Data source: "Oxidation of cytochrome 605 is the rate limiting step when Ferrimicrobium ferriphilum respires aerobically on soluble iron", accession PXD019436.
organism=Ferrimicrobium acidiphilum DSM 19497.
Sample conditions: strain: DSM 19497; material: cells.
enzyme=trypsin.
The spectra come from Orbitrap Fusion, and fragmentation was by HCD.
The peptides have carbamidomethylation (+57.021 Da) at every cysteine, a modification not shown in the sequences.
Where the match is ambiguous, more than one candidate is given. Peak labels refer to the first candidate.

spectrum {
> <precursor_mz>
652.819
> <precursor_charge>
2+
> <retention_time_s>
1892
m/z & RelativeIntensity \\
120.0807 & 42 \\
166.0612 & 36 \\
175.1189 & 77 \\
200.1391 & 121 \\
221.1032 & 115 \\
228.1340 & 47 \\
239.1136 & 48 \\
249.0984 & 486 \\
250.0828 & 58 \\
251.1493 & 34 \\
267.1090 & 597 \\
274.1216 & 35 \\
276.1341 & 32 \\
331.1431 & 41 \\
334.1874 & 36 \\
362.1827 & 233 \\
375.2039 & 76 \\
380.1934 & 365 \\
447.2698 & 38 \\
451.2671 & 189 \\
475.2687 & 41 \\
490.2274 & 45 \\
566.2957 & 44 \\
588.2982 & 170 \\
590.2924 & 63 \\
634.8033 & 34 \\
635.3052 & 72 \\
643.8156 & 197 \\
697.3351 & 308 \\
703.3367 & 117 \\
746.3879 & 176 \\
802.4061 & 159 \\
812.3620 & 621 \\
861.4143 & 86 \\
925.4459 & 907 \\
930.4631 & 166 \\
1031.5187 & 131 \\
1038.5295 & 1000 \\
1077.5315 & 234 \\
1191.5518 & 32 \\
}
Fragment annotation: 175.12 [y1]; 239.11 [a2]; 249.10 [b2-H2O]; 251.15 [int(HL)]; 267.11 [b2]; 362.18 [b3-H2O]; 380.19 [b3]; 451.27 [y3]; 475.27 [b4-H2O]; 566.30 [y4]; 588.30 [y9^2]; 590.29 [b5-H2O]; 643.82 [precursor-H2O^2]; 697.34 [y5]; 812.36 [y6]; 925.45 [y7]; 1038.53 [y8]
Assignment: EHLIDMDYLR (secure, 99%)
Calculated mass: 1303.6231 Da
Share of listed intensity explained: 74%
Backbone bonds with an ion: 8 of 9
Protein's organism: Ferrimicrobium acidiphilum
Neutral mass: 1303.623 Da
Residues whose order the peaks leave open: Y8-L9